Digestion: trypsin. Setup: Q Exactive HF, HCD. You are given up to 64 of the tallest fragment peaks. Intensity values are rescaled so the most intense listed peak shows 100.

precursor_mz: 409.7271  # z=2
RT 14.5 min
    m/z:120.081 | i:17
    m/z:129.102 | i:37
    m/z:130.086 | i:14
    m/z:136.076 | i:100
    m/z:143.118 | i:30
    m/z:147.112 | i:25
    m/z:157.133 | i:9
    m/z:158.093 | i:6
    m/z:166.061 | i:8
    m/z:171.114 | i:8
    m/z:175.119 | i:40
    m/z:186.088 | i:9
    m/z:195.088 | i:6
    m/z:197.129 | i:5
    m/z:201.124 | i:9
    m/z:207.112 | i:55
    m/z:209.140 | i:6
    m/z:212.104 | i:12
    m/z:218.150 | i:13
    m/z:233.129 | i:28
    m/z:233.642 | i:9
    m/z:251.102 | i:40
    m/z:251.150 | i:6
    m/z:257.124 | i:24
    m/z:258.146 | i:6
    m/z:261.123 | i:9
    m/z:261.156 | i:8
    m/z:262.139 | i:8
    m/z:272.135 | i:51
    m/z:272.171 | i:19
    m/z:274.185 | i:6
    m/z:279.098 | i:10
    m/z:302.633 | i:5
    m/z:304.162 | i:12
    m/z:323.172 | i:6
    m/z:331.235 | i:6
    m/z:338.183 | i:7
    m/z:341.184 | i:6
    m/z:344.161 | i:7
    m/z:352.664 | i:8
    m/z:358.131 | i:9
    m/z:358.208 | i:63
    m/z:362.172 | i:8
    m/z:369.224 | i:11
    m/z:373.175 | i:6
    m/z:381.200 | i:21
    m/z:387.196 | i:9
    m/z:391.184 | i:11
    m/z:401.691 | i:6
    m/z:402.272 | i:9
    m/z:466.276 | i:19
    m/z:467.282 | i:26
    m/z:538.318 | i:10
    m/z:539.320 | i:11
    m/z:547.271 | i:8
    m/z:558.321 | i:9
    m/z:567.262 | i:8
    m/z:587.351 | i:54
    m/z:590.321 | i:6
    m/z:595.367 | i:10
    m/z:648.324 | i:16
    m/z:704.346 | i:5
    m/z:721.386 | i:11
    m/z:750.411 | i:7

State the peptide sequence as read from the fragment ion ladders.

A precursor at m/z 409.7271 with charge 2+ means a neutral mass of 817.440 Da.

Start at 19.018 (water plus a proton) and follow the y series from the C-terminus:
y1 147.112: +128.094 = K
y2 261.156: +114.044 = N
y3 358.208: +97.052 = P
y5 558.321: +200.113 = a gap that fits L/I + S, or T + V (order open)
y6 721.386: +163.065 = Y
Remaining mass between the last y ion and MH+: 97.06 = P

b series, N-terminal residue first, counted from a proton (1.007):
b2 261.123: +260.116 = a gap that fits L/I + M(+15.99), or P + Y (order open)
b3 362.172: +101.049 = T

The complement of y 358.208 lies 99.07 from b 362.172: V

Match = PYTVPNK, mass (calc.) = 817.433 Da.

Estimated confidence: high, 99%
Ions assigned: 129.102 -> y(1)-H2O; 130.086 -> y(1)-NH3; 136.076 -> imm(Y); 147.112 -> y(1); 233.129 -> a(2); 261.123 -> b(2); 261.156 -> y(2); 341.184 -> y(3)-NH3; 344.161 -> b(3)-H2O; 358.208 -> y(3); 362.172 -> b(3); 558.321 -> y(5); 721.386 -> y(6)